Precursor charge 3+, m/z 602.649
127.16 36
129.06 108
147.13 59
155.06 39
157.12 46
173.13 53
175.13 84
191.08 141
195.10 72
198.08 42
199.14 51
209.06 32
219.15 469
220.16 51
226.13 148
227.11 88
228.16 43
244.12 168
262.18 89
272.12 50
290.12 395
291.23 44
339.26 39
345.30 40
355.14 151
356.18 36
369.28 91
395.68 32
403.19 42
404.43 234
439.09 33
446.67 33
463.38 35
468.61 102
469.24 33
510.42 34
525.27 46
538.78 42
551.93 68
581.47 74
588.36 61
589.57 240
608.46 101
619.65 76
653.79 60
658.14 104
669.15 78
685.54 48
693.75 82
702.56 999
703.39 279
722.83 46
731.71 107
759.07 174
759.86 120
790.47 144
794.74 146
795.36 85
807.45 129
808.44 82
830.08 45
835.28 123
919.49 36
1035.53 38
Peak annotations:
m/z 175.13: y1
m/z 369.28: y3
m/z 807.45: y8
m/z 404.43: y8²⁺
m/z 589.57: y11²⁺
m/z 653.79: y12²⁺
m/z 702.56: y13²⁺
m/z 794.74: y15²⁺
m/z 830.08: y16²⁺
m/z 219.15: b2
m/z 290.12: b3
m/z 403.19: b4
m/z 157.12: y1-H2O
m/z 790.47: y8-NH3
m/z 191.08: a2
m/z 262.18: a3
m/z 468.61: y9²⁺ or y13³⁺
m/z 759.07: y14²⁺ or b15-H2O²⁺
m/z 808.44: y8 13C
Peptide call: M(+15.99)AALPEQIEPGAGRPPR
ID confidence: 99%
Modifications: oxidation on M1; Formula: C77H128N24O24S; Theoretical neutral mass: 1804.9254 Da; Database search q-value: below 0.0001; Source protein: Luciferase-like domain-containing protein (MSMEI_0725, I7F6J0); Protein's organism: Mycolicibacterium smegmatis; Measured neutral mass: 1804.925 Da; Residues whose order the peaks leave open: Q7-E9, P10-R14

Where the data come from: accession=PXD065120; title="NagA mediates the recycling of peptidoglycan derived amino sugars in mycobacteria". The sample analysed here came from Mycolicibacterium smegmatis. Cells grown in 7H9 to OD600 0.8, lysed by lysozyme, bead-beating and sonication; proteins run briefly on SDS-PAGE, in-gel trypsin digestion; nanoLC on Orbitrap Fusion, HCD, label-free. Digestion protease: trypsin. Instrument for these spectra: Orbitrap Fusion. MS2 resolution: low (0.5 m/z tolerance).